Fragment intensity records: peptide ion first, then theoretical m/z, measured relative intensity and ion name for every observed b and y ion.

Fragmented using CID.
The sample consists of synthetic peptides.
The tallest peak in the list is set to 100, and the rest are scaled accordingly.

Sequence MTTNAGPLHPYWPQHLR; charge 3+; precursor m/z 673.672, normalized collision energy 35
233.095 4 b2
325.690 1 y5 2+
425.262 1 y3
448.186 2 b4
519.223 11 b5
548.788 14 y8 2+
576.245 2 b6
592.282 1 b11 2+
617.317 8 y9 2+
650.373 7 y5
685.322 1 b12 2+
722.386 25 y11 2+
750.897 100 y12 2+
786.381 29 b8
836.453 2 y6
843.437 29 y14 2+
893.960 67 y15 2+
923.440 3 b9
944.484 17 y16 2+
1096.569 4 y8

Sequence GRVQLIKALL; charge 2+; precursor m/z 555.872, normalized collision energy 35
214.130 2 b2
245.186 6 y2
313.198 27 b3
316.223 2 y3
398.264 9 b7 2+
433.782 70 b8 2+
441.257 10 b4
444.318 15 y4
490.324 75 b9 2+
527.361 5 y9 2+
667.425 100 b6
670.486 1 y6
795.520 40 b7
866.557 13 b8
897.613 1 y8

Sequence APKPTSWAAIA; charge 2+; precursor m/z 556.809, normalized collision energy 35
203.139 4 y2
274.176 1 y3
297.192 9 b3
345.213 2 y4
420.224 4 b8 2+
455.743 25 b9 2+
495.293 4 b5
512.285 100 b10 2+
521.290 7 y10 2+
531.293 6 y5
582.325 2 b6
719.372 2 y7
768.404 9 b7
816.425 4 y8
839.441 5 b8
910.478 30 b9

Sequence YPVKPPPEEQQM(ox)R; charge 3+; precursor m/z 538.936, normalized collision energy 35
261.123 11 b2
322.154 2 y2
341.700 4 b6 2+
360.192 6 b3
390.226 4 b7 2+
450.213 9 y3
454.747 11 b8 2+
467.208 6 y7 2+
488.287 7 b4
515.735 4 y8 2+
519.269 15 b9 2+
564.261 44 y9 2+
578.271 11 y4
583.298 6 b10 2+
628.309 28 y10 2+
647.327 2 b11 2+
677.843 100 y11 2+
682.392 4 b6
707.314 13 y5
726.369 87 y12 2+
836.357 4 y6
908.488 4 b8
933.409 4 y7
1127.515 6 y9

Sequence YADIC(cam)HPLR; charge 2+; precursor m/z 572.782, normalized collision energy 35
175.119 5 y1
235.108 14 b2
261.661 1 y4 2+
288.203 2 y2
341.676 7 y5 2+
350.135 52 b3
385.256 80 y3
398.218 21 y6 2+
455.732 86 y7 2+
463.219 9 b4
491.250 38 y8 2+
522.315 60 y4
623.249 10 b5
682.345 100 y5
760.308 49 b6
795.429 34 y6
857.361 2 b7
910.456 49 y7
970.445 11 b8
981.493 6 y8

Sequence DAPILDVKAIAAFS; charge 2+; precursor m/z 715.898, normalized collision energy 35
253.118 10 y2
284.124 2 b3
324.155 3 y3
395.193 10 y4
397.208 3 b4
508.277 2 y5
510.292 7 b5
518.805 1 b10 2+
554.324 7 b11 2+
579.314 8 y6
589.843 47 b12 2+
622.866 42 y12 2+
625.319 5 b6
658.385 4 y13 2+
663.377 100 b13 2+
707.409 17 y7
724.388 6 b7
806.477 4 y8
852.483 2 b8
921.504 10 y9
923.520 3 b9
1034.588 5 y10
1036.604 37 b10
1107.641 14 b11
1147.672 1 y11
1178.678 29 b12

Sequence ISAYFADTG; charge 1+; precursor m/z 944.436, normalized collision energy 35
435.224 3 b4
510.219 7 y5
582.292 8 b5
653.329 12 b6
673.283 8 y6
744.320 7 y7
768.356 39 b7
831.352 10 y8
869.404 100 b8

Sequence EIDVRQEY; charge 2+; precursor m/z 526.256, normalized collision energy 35
182.081 45 y1
243.134 10 b2
311.124 7 y2
347.680 1 y5 2+
358.161 3 b3
371.198 2 b6 2+
405.193 25 y6 2+
435.719 18 b7 2+
439.182 55 y3
457.229 3 b4
461.735 2 y7 2+
595.283 100 y4
613.330 4 b5
694.352 12 y5
741.389 15 b6
809.379 42 y6
870.432 19 b7
922.463 2 y7

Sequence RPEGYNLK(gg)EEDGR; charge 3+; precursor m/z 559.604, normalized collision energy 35
175.119 2 y1
232.140 33 y2
254.161 5 b2
347.167 10 y3
359.169 4 b6 2+
383.204 3 b3
415.711 11 b7 2+
424.199 22 y6 2+
440.225 4 b4
476.210 29 y4
480.741 18 y7 2+
536.780 50 b8 2+
537.762 9 y8 2+
601.302 20 b9 2+
603.289 14 b5
605.253 100 y5
619.294 2 y9 2+
647.805 2 y10 2+
665.823 16 b10 2+
712.326 2 y11 2+
717.331 35 b6
723.336 25 b11 2+
751.847 3 b12 2+
760.852 4 y12 2+
830.416 42 b7
847.390 39 y6
960.474 2 y7
1072.553 1 b8

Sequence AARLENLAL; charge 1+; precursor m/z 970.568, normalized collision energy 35
299.183 20 b3
412.267 7 b4
541.309 100 b5
655.352 32 b6
768.436 30 b7
828.494 16 y7
839.473 86 b8
899.531 18 y8

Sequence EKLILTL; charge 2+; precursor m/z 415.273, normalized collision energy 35
132.102 33 y1
233.150 90 y2
346.234 100 y3
349.726 2 b6 2+
371.229 3 b3
459.318 7 y4
484.313 15 b4
572.402 11 y5
597.397 9 b5
698.445 15 b6

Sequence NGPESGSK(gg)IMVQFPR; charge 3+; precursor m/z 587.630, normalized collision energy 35
172.072 2 b2
175.119 7 y1
269.124 2 b3
272.172 23 y2
274.153 7 y4 2+
323.687 16 y5 2+
389.207 24 y6 2+
398.167 19 b4
419.240 70 y3
436.199 5 b8 2+
445.749 28 y7 2+
485.199 18 b5
492.741 22 b9 2+
542.221 17 b6
547.299 88 y4
558.261 40 b10 2+
566.818 30 y8 2+
607.795 24 b11 2+
610.334 9 y9 2+
629.253 15 b7
638.845 24 y10 2+
646.367 100 y5
671.825 24 b12 2+
682.361 25 y11 2+
745.359 18 b13 2+
746.882 9 y12 2+
777.408 67 y6
793.885 3 b14 2+
795.409 33 y13 2+
823.920 28 y14 2+
871.390 10 b8
890.492 12 y7
984.474 12 b9
1115.515 2 b10
1214.583 1 b11

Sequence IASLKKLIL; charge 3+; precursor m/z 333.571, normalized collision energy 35
132.102 2 y1
185.128 4 b2
364.276 1 y6 2+
377.763 3 b7 2+
407.792 19 y7 2+
434.305 8 b8 2+
443.310 100 y8 2+

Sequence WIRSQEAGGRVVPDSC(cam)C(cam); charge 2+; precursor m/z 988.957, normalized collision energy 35
571.297 4 b10 2+
620.831 2 b11 2+
638.191 9 y5
670.365 3 b12 2+
737.259 3 y6
776.405 100 b14 2+
800.405 6 b6
819.921 2 b15 2+
839.375 2 y15 2+
871.442 2 b7
895.917 2 y16 2+
899.936 3 b16 2+
928.464 2 b8
1177.509 5 y11
1521.642 2 y14